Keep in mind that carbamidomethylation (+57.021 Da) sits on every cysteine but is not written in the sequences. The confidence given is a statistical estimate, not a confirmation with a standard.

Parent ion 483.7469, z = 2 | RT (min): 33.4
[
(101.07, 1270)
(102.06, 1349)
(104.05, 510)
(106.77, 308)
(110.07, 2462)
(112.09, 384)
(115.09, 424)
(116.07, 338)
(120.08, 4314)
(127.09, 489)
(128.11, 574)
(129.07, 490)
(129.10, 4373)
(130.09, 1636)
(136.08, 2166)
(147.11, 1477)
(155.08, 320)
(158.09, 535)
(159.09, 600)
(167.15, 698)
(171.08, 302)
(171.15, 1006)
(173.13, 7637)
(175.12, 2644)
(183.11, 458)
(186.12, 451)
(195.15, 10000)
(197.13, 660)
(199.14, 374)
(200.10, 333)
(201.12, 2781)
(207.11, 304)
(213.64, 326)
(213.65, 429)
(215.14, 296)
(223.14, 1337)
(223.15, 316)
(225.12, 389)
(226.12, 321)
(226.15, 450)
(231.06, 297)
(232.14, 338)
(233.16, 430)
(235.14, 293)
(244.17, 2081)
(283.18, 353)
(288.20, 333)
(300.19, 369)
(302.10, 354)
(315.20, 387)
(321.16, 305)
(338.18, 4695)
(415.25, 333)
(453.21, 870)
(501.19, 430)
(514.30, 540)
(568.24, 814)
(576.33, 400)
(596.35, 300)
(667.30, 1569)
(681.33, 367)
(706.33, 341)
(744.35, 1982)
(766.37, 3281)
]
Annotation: 175.12 = y1 | 338.18 = y2 | 453.21 = y3 | 568.24 = y4 | 667.30 = y5 | 766.37 = y6 | 201.12 = b2 | 300.19 = b3 | 158.09 = y1-NH3 | 321.16 = y2-NH3 | 183.11 = b2-H2O | 173.13 = a2 | 112.09 = imm. R-NH3 | 136.08 = imm. Y
Assignment: TVVVDDYR (very high)
Modified residues: none | Molecular formula: C42H67N11O15 | Monoisotopic mass: 965.4818 Da | Mass error: -2.6 ppm | Matched intensity: 37% | From protein: WD repeat-containing protein 55 (Wdr55, Q9CX97) | Neutral mass: 965.479 Da | Residues whose order the peaks leave open: T1-V2

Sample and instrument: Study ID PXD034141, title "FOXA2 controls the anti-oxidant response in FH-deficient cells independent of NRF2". The sample was obtained from Mus musculus. Sample conditions: strain: Fh1-/- clone 1 cell line; material: cells; genotype: Fh1 knockout; time: 48 hours culture; extract: RIME immunoprecipitation, on-bead tryptic digest. Digestion: trypsin. The measurements used Q Exactive HF as the mass spectrometer and HCD for fragmentation.